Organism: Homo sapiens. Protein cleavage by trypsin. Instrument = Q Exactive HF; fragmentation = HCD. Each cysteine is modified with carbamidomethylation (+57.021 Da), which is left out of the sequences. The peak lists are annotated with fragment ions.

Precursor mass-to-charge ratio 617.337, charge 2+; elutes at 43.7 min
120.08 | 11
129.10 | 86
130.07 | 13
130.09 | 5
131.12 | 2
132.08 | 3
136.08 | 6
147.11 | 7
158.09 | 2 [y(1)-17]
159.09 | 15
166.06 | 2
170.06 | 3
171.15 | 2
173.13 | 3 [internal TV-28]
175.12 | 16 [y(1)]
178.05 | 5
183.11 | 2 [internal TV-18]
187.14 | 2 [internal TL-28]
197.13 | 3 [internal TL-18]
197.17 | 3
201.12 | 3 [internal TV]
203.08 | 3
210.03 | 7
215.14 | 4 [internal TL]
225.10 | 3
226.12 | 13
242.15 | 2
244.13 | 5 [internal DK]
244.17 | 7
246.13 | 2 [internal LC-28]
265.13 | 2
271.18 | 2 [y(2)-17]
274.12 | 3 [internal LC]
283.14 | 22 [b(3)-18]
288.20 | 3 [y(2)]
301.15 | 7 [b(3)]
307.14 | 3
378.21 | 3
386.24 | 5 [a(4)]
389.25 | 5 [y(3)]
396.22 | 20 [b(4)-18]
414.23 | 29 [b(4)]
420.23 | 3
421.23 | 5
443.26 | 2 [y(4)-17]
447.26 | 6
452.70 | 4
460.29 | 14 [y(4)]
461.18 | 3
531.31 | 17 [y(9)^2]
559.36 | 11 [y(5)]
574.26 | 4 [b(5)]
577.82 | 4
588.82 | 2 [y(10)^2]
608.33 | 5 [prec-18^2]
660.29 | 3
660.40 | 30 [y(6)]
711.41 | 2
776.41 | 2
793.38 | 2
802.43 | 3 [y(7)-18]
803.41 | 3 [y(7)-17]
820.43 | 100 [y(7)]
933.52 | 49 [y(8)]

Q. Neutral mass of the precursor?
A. Neutral mass = 2 × (m/z − 1.00728) = 1232.659 Da.

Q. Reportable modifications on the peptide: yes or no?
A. No, nothing to report.

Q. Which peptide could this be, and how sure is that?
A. GDKLCTVATLR (confident, 99%)

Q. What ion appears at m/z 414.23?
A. The ion at m/z 414.23 is b(4), corresponding to the first 4 residues (GDKL), charge 1+.

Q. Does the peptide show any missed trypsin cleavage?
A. 1, located after K3.